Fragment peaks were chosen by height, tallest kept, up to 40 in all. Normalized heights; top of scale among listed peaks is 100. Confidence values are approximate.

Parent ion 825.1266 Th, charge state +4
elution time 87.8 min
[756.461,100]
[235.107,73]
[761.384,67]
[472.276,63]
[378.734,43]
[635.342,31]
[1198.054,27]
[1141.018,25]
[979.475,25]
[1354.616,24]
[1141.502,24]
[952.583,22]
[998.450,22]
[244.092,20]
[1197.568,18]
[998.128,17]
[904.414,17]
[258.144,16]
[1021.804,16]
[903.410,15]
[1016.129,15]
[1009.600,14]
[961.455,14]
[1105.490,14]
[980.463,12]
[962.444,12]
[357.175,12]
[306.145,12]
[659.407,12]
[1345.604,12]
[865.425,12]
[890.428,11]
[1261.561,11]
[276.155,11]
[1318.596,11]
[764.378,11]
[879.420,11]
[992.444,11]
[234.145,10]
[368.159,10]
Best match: AYAGDIANQLASDAVQIFGGNGFNTEYPVEK, carrying a calcium ion in place of two protons (+37.947 Da) at an undetermined site - 0.40; or another sequence or form - 0.60
Fragment annotation:
235.11,b2
244.09,int. AGD
258.14,y2-H2O
276.16,y2
306.15,b3
357.18,int. AGDI
472.28,y4
635.34,y5
764.38,y6
865.43,y7
904.41,b9
961.46,y8-H2O
962.44,y8-NH3
979.48,y8
1105.49,y20++
1141.02,y21++
1197.57,y22++
1261.56,y23++
1318.60,y24++
1345.60,y25-NH3++
1354.62,y12

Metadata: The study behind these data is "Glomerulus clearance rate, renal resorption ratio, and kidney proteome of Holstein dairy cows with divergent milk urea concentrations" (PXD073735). The specimen is from Bos taurus. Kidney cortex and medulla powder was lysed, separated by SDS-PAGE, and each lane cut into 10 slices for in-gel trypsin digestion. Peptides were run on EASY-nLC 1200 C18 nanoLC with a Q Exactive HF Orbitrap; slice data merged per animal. Experimental condition: strain: German Holstein; material: kidney cortex and medulla; medium: total mixed ration, 15% crude protein. The protease used was trypsin. Mass spectrometer used: Q Exactive HF.